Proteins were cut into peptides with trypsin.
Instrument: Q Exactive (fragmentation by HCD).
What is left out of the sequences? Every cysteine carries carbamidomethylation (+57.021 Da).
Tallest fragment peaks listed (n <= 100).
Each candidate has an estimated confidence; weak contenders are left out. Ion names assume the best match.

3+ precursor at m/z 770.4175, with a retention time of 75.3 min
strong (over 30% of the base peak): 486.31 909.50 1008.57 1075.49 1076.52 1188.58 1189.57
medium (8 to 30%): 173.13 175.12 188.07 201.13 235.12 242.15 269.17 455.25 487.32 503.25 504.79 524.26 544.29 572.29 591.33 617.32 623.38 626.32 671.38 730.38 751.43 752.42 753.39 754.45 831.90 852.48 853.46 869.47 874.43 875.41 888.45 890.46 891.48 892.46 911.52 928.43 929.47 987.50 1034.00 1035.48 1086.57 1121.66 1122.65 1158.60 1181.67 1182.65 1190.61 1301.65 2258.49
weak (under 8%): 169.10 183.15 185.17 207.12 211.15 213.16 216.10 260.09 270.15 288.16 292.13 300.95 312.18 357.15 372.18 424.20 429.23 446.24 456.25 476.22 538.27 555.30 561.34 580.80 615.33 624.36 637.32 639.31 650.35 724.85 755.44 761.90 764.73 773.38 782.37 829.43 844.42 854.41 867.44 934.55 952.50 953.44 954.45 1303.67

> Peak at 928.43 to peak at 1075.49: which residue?
The gap equals 147.06 and corresponds to phenylalanine (F), which has a residue mass of 147.07.

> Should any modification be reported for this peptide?
No, nothing to report.

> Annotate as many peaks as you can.
y8 909.50, b11 1188.58, y9 1008.57, b10 1075.49, y4 486.31, y10 1121.66, y16(2+) 869.47, b12 1301.65, a5 544.29, y5 623.38, b5 572.29, y1 175.12, y6 751.43, y7 852.48, b9 928.43, a2 173.13, y8(2+) 455.25, b2 201.13, y8-H2O 891.48, y9(2+) 504.79, y8-NH3 892.46, prec-NH3(3+) 764.73, b3-H2O 270.15, LV internal 213.16, SGD internal 260.09, y10(2+) 561.34, b18-NH3(2+) 952.50, LV-CO internal 185.17, y8-H2O(2+) 446.24, y5(2+) 312.18, GTQH internal 424.20, b3 288.16

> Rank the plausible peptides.
SISFHPSGDFILVGTQHPTLR 0.99

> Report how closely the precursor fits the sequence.
+14.8 ppm, based on a calculated m/z of 770.4061.

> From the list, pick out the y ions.
y1, y4, y5, y6, y7, y8, y9, y10 and y16.

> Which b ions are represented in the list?
b2, b3, b5, b9, b10, b11 and b12.